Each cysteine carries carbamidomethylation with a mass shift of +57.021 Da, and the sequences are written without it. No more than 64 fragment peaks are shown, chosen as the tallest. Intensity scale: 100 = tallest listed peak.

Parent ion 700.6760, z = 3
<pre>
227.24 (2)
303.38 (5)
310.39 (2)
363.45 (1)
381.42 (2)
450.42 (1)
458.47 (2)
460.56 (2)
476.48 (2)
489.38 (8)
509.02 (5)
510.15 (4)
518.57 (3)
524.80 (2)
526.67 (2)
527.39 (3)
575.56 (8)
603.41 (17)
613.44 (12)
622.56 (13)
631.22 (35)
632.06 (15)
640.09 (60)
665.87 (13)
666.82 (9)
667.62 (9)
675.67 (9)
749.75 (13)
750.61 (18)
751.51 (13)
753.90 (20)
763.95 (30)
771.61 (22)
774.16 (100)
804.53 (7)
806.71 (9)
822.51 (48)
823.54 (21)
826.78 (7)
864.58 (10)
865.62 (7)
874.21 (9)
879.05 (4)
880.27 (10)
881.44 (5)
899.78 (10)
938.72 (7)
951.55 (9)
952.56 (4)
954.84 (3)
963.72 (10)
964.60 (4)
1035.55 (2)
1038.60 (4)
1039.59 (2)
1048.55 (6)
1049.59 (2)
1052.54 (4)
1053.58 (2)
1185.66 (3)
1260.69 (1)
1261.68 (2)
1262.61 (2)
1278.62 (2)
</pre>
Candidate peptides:
* KPPDAELAPETSNFNWQR (prob. 99%)
Formula: C93H138N26O30
Calculated monoisotopic mass: 2099.0072 Da
Precursor mass error: -0.5 ppm
Matched intensity: 44%
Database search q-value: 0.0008
Source protein: HEAT repeat-containing protein 1 (HEATR1, A0A8V0Y8Z0)
Observed mass: 2099.006 Da
Residues the ladder does not order: K1-L7
Peaks accounted for: 640.09 is y10++, 822.51 is b8, 823.54 is b8 M+1, 750.61 is y5, 603.41 is y4, 749.75 is b14++, 864.58 is y6, 963.72 is b17++, 899.78 is b16++, 806.71 is b15++, 951.55 is y7, 675.67 is y11++, 489.38 is y3, 575.56 is b11++, 804.53 is b8-H2O, 865.62 is y6 M+1, 1048.55 is b10, 303.38 is y2, 1052.54 is y8, 952.56 is y7 M+1, 1053.58 is y8 M+1, 1049.59 is b10 M+1, 524.80 is b10++, 476.48 is y7++, 460.56 is b9++, 1035.55 is y8-NH3, 1278.62 is y10

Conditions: The biological material was derived from Gallus gallus. SILAC labelling (Arg10, Lys8), chromosome scaffold isolation; LC-MS/MS on LTQ Orbitrap Velos with CID and ion trap MS2. Digestion was done with trypsin. The mass spectrometer was LTQ Orbitrap Velos. Fragment tolerance: 0.5 m/z.